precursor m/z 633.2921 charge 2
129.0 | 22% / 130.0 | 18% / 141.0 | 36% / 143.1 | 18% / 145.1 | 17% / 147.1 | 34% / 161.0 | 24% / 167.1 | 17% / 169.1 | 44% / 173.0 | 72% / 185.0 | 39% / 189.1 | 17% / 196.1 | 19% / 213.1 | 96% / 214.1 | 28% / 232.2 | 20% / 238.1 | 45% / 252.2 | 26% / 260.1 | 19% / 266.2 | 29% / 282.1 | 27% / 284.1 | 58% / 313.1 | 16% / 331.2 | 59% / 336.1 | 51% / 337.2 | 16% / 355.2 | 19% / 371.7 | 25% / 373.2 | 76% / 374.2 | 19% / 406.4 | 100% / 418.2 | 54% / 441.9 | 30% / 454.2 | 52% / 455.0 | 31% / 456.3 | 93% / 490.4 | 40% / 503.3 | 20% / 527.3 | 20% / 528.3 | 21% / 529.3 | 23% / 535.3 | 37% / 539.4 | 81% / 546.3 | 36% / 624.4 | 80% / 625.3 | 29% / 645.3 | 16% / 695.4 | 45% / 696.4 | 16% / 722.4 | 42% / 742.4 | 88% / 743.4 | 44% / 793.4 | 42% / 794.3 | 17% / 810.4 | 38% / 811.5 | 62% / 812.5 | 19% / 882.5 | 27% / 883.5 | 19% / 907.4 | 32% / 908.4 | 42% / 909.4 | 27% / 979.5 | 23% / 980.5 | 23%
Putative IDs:
1. STPAS(+79.97)PVQSPSK, confident, 99%
Mods: phosphorylation on S5; Monoisotopic mass: 1264.5700 Da; Mass error: -0.3 ppm; Species: Mus musculus; Precursor neutral mass: 1264.570 Da
Peak annotations: 406.4 (y8-H3PO4++) | 742.4 (y7) | 539.4 (y10++) | 624.4 (parent-H2O++) | 811.5 (y8-H3PO4) | 331.2 (y3) | 418.2 (y4) | 743.4 (y7 M+1) | 546.3 (y5) | 147.1 (y1) | 441.9 (y9-H3PO4++) | 882.5 (y9-H3PO4) | 371.7 (y7++) | 161.0 (a2) | 980.5 (y9) | 529.3 (y5-NH3) | 979.5 (y10-H3PO4) | 129.0 (y1-H2O) | 528.3 (y5-H2O) | 812.5 (y8-H3PO4 M+1) | 883.5 (y9-H3PO4 M+1) | 189.1 (b2) | 645.3 (y6) | 313.1 (y3-H2O)

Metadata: The sample comes from Mus musculus. Which instrument? Orbitrap Fusion Lumos. Fragment m/z values are accurate only to about 0.5.